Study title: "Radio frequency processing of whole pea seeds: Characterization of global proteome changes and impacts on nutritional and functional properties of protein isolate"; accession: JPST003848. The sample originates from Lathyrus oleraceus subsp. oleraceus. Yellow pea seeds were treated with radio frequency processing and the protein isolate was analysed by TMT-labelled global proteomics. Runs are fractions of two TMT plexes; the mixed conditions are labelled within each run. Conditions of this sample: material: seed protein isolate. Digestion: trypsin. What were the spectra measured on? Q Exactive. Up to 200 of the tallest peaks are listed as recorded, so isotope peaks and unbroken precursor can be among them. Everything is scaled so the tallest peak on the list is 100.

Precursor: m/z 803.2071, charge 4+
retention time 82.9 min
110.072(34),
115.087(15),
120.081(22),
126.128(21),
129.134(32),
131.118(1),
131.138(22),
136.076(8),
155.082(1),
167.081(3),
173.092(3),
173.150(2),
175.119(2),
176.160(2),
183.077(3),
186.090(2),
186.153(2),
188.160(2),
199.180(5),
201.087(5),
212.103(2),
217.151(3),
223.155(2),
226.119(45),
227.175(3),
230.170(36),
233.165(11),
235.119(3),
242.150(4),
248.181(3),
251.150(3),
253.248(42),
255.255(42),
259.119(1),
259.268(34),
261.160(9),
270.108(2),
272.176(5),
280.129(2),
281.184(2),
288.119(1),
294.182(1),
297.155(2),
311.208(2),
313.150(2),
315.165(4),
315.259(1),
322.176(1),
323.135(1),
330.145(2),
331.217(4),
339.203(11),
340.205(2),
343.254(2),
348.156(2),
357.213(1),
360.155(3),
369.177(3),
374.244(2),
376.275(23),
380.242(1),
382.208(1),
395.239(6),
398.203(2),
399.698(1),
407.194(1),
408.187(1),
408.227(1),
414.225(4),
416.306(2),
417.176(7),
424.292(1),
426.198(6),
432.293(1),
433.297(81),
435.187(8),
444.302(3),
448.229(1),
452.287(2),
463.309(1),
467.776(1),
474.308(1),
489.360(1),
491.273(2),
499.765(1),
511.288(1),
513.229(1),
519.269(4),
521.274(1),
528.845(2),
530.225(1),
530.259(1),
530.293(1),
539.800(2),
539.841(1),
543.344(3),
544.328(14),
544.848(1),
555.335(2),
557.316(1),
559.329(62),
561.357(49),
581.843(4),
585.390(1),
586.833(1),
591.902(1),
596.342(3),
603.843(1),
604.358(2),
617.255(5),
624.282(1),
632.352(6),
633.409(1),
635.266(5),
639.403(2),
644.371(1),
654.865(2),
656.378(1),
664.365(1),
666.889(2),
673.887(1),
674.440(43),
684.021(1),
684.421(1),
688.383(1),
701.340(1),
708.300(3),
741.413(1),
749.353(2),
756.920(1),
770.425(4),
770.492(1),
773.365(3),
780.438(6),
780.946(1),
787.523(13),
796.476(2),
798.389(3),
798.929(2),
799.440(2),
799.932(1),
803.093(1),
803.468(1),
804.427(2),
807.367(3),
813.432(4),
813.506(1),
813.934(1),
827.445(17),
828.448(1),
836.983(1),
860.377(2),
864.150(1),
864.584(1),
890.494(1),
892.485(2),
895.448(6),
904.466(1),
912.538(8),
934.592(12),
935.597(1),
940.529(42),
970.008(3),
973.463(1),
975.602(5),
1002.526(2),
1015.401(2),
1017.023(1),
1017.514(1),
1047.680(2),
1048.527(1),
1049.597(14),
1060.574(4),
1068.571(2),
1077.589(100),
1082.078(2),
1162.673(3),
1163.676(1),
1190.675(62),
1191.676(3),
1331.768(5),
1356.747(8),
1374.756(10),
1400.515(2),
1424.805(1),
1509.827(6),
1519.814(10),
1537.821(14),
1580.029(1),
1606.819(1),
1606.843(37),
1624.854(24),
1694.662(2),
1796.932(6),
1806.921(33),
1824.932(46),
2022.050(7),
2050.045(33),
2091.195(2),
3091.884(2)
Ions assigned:
y1	376.275
y2	433.297
y2^2+	217.151
y3	561.357
y3^2+	281.184
y4	674.440
y5	787.523
y6	934.592
y7	1047.680
b1	331.217
b2	444.302
b3	559.329
b4	656.378
b5	770.425
b6	827.445
b7	940.529
b8	1077.589
b9	1190.675
b10^2+	644.371
b11	1374.756
b12	1537.821
b13	1624.854
b15	1824.932
b17	2050.045
y3-H2O	543.344
y3-NH3	544.328
y5-NH3	770.492
b8-H2O^2+	530.293
b9-H2O^2+	586.833
b11-H2O	1356.747
b12-H2O	1519.814
b13-H2O	1606.843
b15-H2O	1806.921
a2	416.306
a7	912.538
a8	1049.597
a9	1162.673
a12	1509.827
a15	1796.932
a17	2022.050
SP[+15.9949]-CO internal	173.092
SP[+15.9949]-H2O internal	183.077
LI-CO internal	199.180
SP[+15.9949] internal	201.087
PN internal	212.103
LH-CO internal	223.155
PQ internal	226.119
LI internal	227.175
IF-CO internal	233.165
QL internal	242.150
LH internal	251.150
IF internal	261.160
SP[+15.9949]S-H2O internal	270.108
SP[+15.9949]S internal	288.119
SPQ internal	313.150
PSY-H2O internal	330.145
PQL internal	339.203
PSY internal	348.156
LIF internal	374.244
PNGL internal	382.208
P[+15.9949]SPQ internal	426.198
PSYS internal	435.187
PQLI internal	452.287
PNGLH internal	519.269
PNGLHL internal	632.352
PSYSP[+15.9949]S internal	635.266
imm. H	110.072
imm. F	120.081
imm. Y	136.076
cleaved tag	230.170
reporter	126.128
reporter	129.134
reporter	131.138
PQL internal isotope	340.205
b6 isotope	828.448
y6 isotope	935.597
a9 isotope	1163.676
b9 isotope	1191.676
Suggested sequence: [+229.1629]-TIDPNGLHLPSYSP[+15.9949]SPQLIFIIQGK[+229.1629] (confidence 70%) / something unlisted (confidence 30%)
Precursor neutral mass: 3208.799 Da